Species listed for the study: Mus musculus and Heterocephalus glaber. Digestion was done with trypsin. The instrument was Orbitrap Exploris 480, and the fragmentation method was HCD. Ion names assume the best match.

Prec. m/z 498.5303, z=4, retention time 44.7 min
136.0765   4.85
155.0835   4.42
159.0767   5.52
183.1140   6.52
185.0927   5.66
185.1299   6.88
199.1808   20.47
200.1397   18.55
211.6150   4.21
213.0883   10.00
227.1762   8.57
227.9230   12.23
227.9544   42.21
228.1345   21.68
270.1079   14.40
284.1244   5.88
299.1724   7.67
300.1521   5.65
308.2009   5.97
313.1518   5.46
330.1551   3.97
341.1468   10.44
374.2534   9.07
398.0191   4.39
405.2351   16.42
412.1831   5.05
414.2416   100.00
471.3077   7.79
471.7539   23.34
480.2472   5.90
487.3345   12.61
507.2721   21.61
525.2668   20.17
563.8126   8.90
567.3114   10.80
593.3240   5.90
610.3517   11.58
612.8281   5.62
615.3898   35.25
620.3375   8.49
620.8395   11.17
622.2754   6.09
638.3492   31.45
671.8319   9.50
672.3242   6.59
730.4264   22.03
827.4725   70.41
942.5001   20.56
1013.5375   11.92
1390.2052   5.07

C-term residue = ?
R, arginine.

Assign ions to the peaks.
y3	374.25
y4	487.33
y6	615.39
y6++	308.20
y7	730.43
y8	827.47
y8++	414.24
y9	942.50
y9++	471.75
y10	1013.54
y10++	507.27
y11++	563.81
y12++	620.84
b2	227.18
b6	567.31
b7	638.35
y8-H2O++	405.24
b7-H2O	620.34
a2	199.18
a7	610.35
internal-PD-CO	185.09
internal-AI	185.13
internal-AK	200.14
internal-PD	213.09
internal-IN	228.13
internal-GPD	270.11
internal-PDA	284.12
internal-AIN	299.17
internal-GPDA	341.15
internal-PDGALA	525.27

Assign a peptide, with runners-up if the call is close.
LLGPDAAINLADPDGALAKR, firm, 99%

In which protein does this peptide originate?
Dynactin subunit 2 (Dctn2, Q99KJ8, Mus musculus), residues 157 to 176.

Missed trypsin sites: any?
1, located after K19.